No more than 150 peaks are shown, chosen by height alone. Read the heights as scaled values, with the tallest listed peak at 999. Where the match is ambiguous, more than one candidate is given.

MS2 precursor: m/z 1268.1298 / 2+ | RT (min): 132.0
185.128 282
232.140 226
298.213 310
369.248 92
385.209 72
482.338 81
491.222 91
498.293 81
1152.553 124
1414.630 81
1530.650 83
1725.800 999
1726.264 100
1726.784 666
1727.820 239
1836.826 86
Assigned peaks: b2 at 185.128, y2 at 232.140, b3 at 298.213, internal-ALLA at 369.248, internal-LAEA at 385.209, b5 at 482.338, y5 at 491.222, y11 at 1152.553, y13 at 1414.630, y16 at 1725.800, y17-NH3 at 1836.826
Possible identities:
* LALLAEAQPVDFDWAFASVGSDGR (prob. 0.90)
Chemical formula: C115H171N29O36 | Intensity explained: 68% | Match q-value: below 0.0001 | Precursor neutral mass: 2534.245 Da | Residues whose order the peaks leave open: L1-A2, L4-A5, E6-Q8, P9-D11, F12-D13, W14-V19, G20-D22, G23-R24

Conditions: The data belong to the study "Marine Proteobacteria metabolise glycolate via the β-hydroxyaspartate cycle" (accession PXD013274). Sample origin: Paracoccus denitrificans PD1222. Recorded for this sample: strain: PD1222; material: cells; time: mid-exponential phase; extract: SDS lysate, tryptic peptides (SP3). enzyme=trypsin. The mass spectrometer used for acquisition was Q Exactive.